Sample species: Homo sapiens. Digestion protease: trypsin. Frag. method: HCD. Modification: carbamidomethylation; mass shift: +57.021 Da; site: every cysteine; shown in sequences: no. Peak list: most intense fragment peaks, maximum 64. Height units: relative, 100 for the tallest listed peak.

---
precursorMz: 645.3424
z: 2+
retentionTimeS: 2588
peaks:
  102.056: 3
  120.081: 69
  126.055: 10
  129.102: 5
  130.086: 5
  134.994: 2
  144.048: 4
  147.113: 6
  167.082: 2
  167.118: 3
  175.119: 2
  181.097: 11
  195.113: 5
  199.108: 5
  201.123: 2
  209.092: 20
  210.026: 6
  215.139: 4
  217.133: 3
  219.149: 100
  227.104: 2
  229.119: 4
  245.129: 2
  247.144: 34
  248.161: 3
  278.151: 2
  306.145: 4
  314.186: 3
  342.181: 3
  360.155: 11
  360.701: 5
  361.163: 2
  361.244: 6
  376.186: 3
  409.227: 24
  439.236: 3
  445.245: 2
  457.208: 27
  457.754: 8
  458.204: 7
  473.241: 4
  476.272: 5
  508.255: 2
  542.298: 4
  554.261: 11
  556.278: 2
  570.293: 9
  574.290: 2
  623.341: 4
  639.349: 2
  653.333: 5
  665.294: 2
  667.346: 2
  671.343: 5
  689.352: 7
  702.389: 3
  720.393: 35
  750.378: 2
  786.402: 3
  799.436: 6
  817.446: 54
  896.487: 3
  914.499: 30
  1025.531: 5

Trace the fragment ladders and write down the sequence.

Given a precursor m/z of 645.3424 and a charge of 2+, the neutral mass equals 1288.670 Da.

The y-ion series, read from the C-terminus, with a start of 19.018 (water plus a proton):
y1 147.113: +128.095 = K
y2 248.161: +101.048 = T
y3 361.244: +113.083 = L/I
y4 476.272: +115.028 = D
y5 623.341: +147.069 = F
y6 720.393: +97.052 = P
y7 817.446: +97.053 = P
y8 914.499: +97.053 = P
MH+ minus the last y ion: 375.18 = a stretch that the mass alone does not identify

b-ion ladder, read starting at the N-terminus, from a single proton (1.007):
b2 247.144: +246.137 = possibly F + V (order not shown)
b3 376.186: +129.042 = E
b4 473.241: +97.055 = P
b5 570.293: +97.052 = P
b6 667.346: +97.053 = P

The steps fix {246.137}EPPPFDLTK, where a mass stands for residues that they leave open. Any L could be I.

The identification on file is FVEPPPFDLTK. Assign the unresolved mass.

The gap of 246.137 is FV, calculated 246.137.
Total: 1288.670 Da calculated, 1288.670 Da from the precursor.

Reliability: 99%
Matched peaks:
* 102.056 = Imm-E
* 120.081 = Imm-F
* 129.102 = y1-18
* 130.086 = y1-17
* 147.113 = y1
* 167.118 = int PP-28
* 195.113 = int PP
* 199.108 = int EP-28
* 201.123 = int VE-28
* 209.092 = int EP-18
* 215.139 = int LT
* 217.133 = int PF-28
* 219.149 = a2
* 227.104 = int EP
* 229.119 = int VE
* 245.129 = int PF
* 247.144 = b2
* 248.161 = y2
* 342.181 = int PPF
* 360.155 = int PFD
* 360.701 = y6^2
* 361.244 = y3
* 376.186 = b3
* 409.227 = y7^2
* 439.236 = int PPPF
* 445.245 = a4
* 457.208 = int PPFD
* 457.754 = y8^2
* 473.241 = b4
* 476.272 = y4
* 542.298 = a5
* 554.261 = int PPPFD
* 570.293 = b5
* 574.290 = int PFDLT
* 623.341 = y5
* 639.349 = a6
* 667.346 = b6
* 671.343 = int PPFDLT
* 702.389 = y6-18
* 720.393 = y6
* 799.436 = y7-18
* 817.446 = y7
* 896.487 = y8-18
* 914.499 = y8
* 1025.531 = y9-18